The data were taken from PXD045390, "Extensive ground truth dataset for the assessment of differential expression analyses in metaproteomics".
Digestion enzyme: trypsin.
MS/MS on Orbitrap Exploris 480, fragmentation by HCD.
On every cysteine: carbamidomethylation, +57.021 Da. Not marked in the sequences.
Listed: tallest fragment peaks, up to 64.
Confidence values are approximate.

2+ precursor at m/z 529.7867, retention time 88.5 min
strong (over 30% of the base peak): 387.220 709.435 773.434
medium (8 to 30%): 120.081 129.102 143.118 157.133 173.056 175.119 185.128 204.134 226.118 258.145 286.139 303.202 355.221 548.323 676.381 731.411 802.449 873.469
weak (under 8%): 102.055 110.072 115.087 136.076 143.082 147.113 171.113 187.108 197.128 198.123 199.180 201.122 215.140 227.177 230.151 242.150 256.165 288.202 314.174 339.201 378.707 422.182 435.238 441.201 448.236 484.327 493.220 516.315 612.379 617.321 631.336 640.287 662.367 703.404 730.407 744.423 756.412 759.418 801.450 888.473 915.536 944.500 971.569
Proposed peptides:
1. DGLPQIM(ox)IR [near certain, 99%]
PTMs: oxidation on M7
Molecular formula: C45H79N13O14S
Precursor mass error: -0.2 ppm
Share of listed intensity explained: 62%
Order not fixed by the main ion series: D1-G2
Fragment annotation:
ion	m/z
y1	175.119
y2	288.202
y3	435.238
y4	548.323
y5	676.381
y6	773.434
y6^2	387.220
b2	173.056
b3	286.139
y4-CH4SO	484.327
y5-CH4SO	612.379
y6-CH4SO	709.435
y6-NH3	756.412
y6-CH4SO^2	355.221
y6-NH3^2	378.707
a3	258.145
int. GL-CO	143.118
int. GL	171.113
int. PQ-CO	198.123
int. PQ	226.118
int. QI	242.150
int. LPQ	339.201
Probably co-isolated: AAIALDDVIR (2+), giving b2 143.082, b3 256.165, y5 617.321, y6 730.407, y7 801.450